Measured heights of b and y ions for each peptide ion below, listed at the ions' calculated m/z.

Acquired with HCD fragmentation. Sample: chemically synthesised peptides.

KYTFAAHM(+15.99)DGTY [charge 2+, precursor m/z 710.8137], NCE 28
182.081:0.37 y1
283.129:0.23 y2
292.166:0.61 b2
340.150:0.04 y3
393.213:0.20 b3
410.211:0.17 b7++
483.729:0.16 b8++
540.282:0.14 b4
541.242:0.48 b9++
569.753:0.46 b10++
602.213:0.11 y5
620.277:1.00 b11++
682.356:0.34 b6
739.272:0.50 y6
810.309:0.34 y7
819.415:0.36 b7
881.346:0.32 y8
966.450:0.10 b8
1028.414:0.25 y9
1081.477:0.07 b9
1129.462:0.65 y10
1138.499:0.06 b10
1239.546:0.04 b11
1292.525:0.27 y11

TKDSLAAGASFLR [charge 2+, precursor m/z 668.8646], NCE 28
175.119:0.08 y1
230.150:0.38 b2
288.203:0.03 y2
345.177:0.25 b3
432.209:0.08 b4
435.271:0.03 y3
522.303:0.10 y4
545.293:0.24 b5
593.341:0.06 y5
616.330:0.17 b6
618.341:0.18 y12++
650.362:0.56 y6
687.367:0.17 b7
721.399:0.65 y7
744.389:0.04 b8
792.436:0.96 y8
815.426:0.04 b9
902.458:0.01 b10
905.520:0.21 y9
992.552:0.37 y10
1049.526:0.01 b11
1107.579:1.00 y11
1162.610:0.03 b12

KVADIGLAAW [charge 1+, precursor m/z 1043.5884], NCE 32
276.134:0.13 y2
299.208:0.22 b3
414.235:0.75 b4
527.319:0.79 b5
584.340:0.56 b6
697.424:0.93 b7
768.461:1.00 b8
839.499:0.97 b9

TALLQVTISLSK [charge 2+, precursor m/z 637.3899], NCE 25
147.113:0.07 y1
173.092:0.31 b2
234.145:0.08 y2
286.176:0.79 b3
399.260:0.34 b4
547.345:0.08 y5
551.348:0.27 y10++
648.393:0.48 y6
747.461:0.70 y7
840.519:0.08 b8
875.520:1.00 y8
988.604:0.71 y9
1101.688:0.12 y10

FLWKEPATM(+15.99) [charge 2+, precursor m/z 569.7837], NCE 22
166.053:0.25 y1
261.160:0.56 b2
267.101:0.22 y2
338.138:0.02 y3
435.191:0.19 y4
436.737:0.01 b7++
439.707:0.20 y7++
447.239:0.08 b3
487.261:0.02 b8++
496.250:0.10 y8++
564.233:0.07 y5
575.334:0.04 b4
692.328:0.20 y6
704.377:0.10 b5
801.429:0.01 b6
872.466:0.14 b7
878.408:1.00 y7
973.514:0.15 b8
991.492:0.03 y8

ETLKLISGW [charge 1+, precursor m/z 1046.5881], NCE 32
231.098:0.09 b2
344.182:0.13 b3
472.277:0.30 b4
585.361:1.00 b5
698.445:0.41 b6

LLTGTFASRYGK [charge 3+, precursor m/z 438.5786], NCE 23
147.113:0.01 y1
204.134:0.01 y2
227.175:0.17 b2
328.223:0.01 b3
341.188:0.01 y6++
367.198:0.01 y3
414.722:0.02 y7++
465.246:0.04 y8++
493.756:0.10 y9++
544.280:1.00 y10++
584.311:0.01 b11++
600.822:0.19 y11++
610.331:0.02 y5
681.368:0.03 y6
828.436:0.02 y7
929.484:0.01 y8

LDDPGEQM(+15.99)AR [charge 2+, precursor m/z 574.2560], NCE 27
175.119:0.03 y1
229.118:0.14 b2
246.156:0.02 y2
344.145:0.26 b3
354.161:0.01 y6++
393.191:0.04 y3
402.687:1.00 y7++
441.198:0.02 b4
460.201:0.53 y8++
498.219:0.01 b5
517.714:0.02 y9++
521.250:0.12 y4
627.262:0.04 b6
650.293:0.04 y5
707.314:0.14 y6
804.367:0.36 y7
902.356:0.01 b8
919.394:0.14 y8
1034.421:0.07 y9

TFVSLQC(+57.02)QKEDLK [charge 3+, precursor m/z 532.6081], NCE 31
147.113:0.32 y1
249.123:0.61 b2
260.197:0.61 y2
348.192:0.05 b3
375.224:0.05 y3
504.266:0.09 y4
524.758:0.16 y8++
581.300:0.24 y9++
624.816:0.83 y10++
632.361:0.07 y5
674.350:1.00 y11++
747.885:0.10 y12++
760.420:0.05 y6
920.451:0.31 y7
1048.509:0.16 y8
1161.593:0.03 y9
1248.625:0.05 y10

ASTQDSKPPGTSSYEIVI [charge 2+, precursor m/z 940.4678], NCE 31
132.102:0.07 y1
159.076:0.20 b2
231.170:0.68 y2
388.183:0.21 b4
503.210:0.61 b5
590.242:0.39 b6
704.323:0.23 b14++
718.337:0.61 b7
768.844:0.61 b15++
815.389:0.16 b8
1070.511:0.39 b11
1157.543:0.37 b12
1162.599:0.48 y11
1244.575:0.40 b13
1407.639:0.17 b14
1536.681:1.00 b15

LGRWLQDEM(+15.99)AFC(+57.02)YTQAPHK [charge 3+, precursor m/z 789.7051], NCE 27
147.113:0.07 y1
284.172:0.14 y2
381.224:0.55 y3
435.235:0.10 b7++
452.262:0.16 y4
499.756:0.22 b8++
502.735:0.16 y8++
573.274:0.35 b9++
576.269:0.17 y9++
580.320:0.15 y5
608.793:0.23 b10++
611.787:0.10 y10++
626.377:0.15 b5
681.368:0.64 y6
685.305:0.07 y11++
754.436:0.31 b6
762.342:0.13 b12++
844.431:0.68 y7
869.463:0.24 b7
958.427:0.07 b15++
998.505:0.24 b8
1004.462:1.00 y8
1145.541:0.10 b9
1151.530:0.41 y9
1216.578:0.33 b10
1222.567:0.22 y10
1363.646:0.17 b11

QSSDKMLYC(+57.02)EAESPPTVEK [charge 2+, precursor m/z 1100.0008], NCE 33
147.113:0.03 y1
276.155:0.07 y2
375.224:0.04 y3
546.252:0.04 b5
573.324:0.18 y5
670.377:1.00 y6
677.292:0.06 b6
757.409:0.19 y7
790.376:0.06 b7
886.452:0.07 y8
953.440:0.06 b8
957.489:0.07 y9
1035.972:0.05 y18++
1086.531:0.05 y10
1246.562:0.21 y11

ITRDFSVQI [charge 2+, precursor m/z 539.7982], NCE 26
132.102:0.14 y1
215.139:0.02 b2
260.160:0.24 y2
359.229:0.01 y3
360.687:0.03 b6++
371.240:0.02 b3
410.222:0.06 b7++
446.261:0.01 y4
474.251:0.21 b8++
486.267:0.02 b4
633.336:0.07 b5
720.367:0.35 b6
819.436:1.00 b7
864.457:0.02 y7
947.495:0.35 b8
965.505:0.03 y8